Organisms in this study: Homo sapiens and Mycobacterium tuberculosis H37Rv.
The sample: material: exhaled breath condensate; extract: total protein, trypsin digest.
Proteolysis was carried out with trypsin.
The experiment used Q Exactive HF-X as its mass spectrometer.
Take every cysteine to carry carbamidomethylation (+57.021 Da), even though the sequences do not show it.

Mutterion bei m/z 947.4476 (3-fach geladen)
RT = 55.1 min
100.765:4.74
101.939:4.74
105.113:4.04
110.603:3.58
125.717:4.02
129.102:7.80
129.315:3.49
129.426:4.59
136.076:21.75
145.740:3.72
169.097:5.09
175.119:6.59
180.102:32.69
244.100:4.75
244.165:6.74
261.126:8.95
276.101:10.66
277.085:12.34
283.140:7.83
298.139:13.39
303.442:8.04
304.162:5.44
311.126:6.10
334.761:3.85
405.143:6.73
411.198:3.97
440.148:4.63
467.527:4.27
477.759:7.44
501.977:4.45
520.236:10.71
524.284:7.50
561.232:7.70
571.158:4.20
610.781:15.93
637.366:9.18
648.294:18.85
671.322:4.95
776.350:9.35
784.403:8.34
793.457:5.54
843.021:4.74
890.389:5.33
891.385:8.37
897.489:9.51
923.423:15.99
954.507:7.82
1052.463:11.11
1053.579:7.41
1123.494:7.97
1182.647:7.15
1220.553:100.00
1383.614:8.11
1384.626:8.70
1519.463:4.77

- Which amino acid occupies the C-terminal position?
  Arginine, symbol R.

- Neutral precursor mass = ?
  The m/z less the proton mass (1.00728), all multiplied by 3, is 2839.321 Da.

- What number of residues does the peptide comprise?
  27 amino acid residues.

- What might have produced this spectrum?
  * LM(ox)PGQGAIIGVGAM(ox)EYPAEFQGASEER [0.99]

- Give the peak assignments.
  136.076 = imm. Y | 169.097 = internal-PA | 175.119 = y(1) | 261.126 = b(2) | 276.101 = internal-GAM(ox) | 277.085 = internal-M(ox)E | 283.140 = internal-PGQ | 298.139 = internal-PAE | 304.162 = y(2) | 405.143 = internal-GAM(ox)E | 411.198 = internal-PGQGA | 440.148 = internal-M(ox)EY | 520.236 = y(4) | 524.284 = internal-PGQGAI | 610.781 = y(11)²⁺ | 648.294 = y(6) | 671.322 = b(7) | 776.350 = y(7) | 784.403 = b(8) | 897.489 = b(9) | 923.423 = y(8) | 954.507 = b(10) | 1052.463 = y(9) | 1053.579 = b(11) | 1123.494 = y(10) | 1220.553 = y(11) | 1383.614 = y(12) | 1384.626 = y(12) 13C

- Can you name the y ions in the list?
  y1, y2, y4, y6, y7, y8, y9, y10, y11 and y12.